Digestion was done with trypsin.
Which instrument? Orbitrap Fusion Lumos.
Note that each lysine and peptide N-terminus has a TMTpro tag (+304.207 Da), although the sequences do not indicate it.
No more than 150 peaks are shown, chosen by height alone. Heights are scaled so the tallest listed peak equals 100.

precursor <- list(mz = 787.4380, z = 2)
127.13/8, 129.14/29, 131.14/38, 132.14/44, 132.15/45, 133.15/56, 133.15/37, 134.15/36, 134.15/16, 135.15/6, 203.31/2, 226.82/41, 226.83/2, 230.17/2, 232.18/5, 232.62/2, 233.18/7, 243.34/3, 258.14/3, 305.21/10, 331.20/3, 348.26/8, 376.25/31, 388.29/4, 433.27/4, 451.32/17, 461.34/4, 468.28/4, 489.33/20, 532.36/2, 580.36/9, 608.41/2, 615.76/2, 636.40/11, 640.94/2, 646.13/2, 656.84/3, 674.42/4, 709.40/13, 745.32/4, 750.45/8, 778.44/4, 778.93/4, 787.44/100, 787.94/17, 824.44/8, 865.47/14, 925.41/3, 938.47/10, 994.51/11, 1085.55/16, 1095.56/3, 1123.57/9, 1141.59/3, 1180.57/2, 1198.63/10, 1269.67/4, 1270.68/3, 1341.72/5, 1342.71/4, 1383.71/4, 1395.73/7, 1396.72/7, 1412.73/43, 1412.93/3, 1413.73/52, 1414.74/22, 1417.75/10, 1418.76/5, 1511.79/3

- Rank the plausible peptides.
  AIFNDEEK
P(correct): 99%
Alternative assignments: none in contention

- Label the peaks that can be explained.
  y(1) at 451.32, y(2) at 580.36, y(3) at 709.40, y(4) at 824.44, y(5) at 938.47, y(6) at 1085.55, y(7) at 1198.63, b(1) at 376.25, b(2) at 489.33, b(3) at 636.40, b(4) at 750.45, b(5) at 865.47, b(6) at 994.51, b(7) at 1123.57, a(1) at 348.26, a(2) at 461.34, a(3) at 608.41, a(7) at 1095.56, p-H2O^2 at 778.44, p-NH3^2 at 778.93, p^2 at 787.44, intact tag at 305.21, tag reporter at 127.13, tag reporter at 129.14, tag reporter at 131.14, tag reporter at 132.14, tag reporter at 132.15, tag reporter at 133.15, tag reporter at 133.15, tag reporter at 134.15, tag reporter at 134.15, tag reporter at 135.15, p^2 isotope at 787.94

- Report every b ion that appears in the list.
  b1, b2, b3, b4, b5, b6 and b7.

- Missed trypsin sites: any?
  None.

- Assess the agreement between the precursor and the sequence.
  The calculated m/z comes out at 787.4395, for an error of -1.9 ppm.